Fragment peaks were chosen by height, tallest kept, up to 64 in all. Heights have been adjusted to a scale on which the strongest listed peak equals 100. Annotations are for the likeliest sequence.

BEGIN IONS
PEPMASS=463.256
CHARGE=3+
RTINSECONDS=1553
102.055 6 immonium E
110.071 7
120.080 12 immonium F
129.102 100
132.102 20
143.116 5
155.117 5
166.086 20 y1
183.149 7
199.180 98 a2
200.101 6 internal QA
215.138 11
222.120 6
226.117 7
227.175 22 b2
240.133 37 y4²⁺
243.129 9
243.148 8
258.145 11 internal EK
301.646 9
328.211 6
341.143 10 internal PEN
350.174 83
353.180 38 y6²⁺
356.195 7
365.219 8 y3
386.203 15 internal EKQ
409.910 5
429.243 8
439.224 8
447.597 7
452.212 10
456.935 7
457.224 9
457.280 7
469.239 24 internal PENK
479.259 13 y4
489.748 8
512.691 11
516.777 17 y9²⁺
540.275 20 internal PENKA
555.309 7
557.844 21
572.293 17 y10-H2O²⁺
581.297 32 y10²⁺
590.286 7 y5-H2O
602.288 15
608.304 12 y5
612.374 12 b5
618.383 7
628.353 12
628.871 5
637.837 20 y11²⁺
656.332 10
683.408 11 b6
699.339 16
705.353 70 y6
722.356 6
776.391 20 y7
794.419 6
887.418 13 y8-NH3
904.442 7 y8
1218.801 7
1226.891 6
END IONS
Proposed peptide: LIEKQAPENKAF
Certainty: near certain
Modified residues: none
Formula: C63H102N16O19
Bonds covered: 10 of 11
Observed mass: 1386.746 Da
Order taken from the database: K10-A11

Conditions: The sample under study is from Homo sapiens. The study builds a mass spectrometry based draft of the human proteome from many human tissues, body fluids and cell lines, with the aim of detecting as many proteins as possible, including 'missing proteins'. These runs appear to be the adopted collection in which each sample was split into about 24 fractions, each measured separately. MS2 fragmentation method: HCD.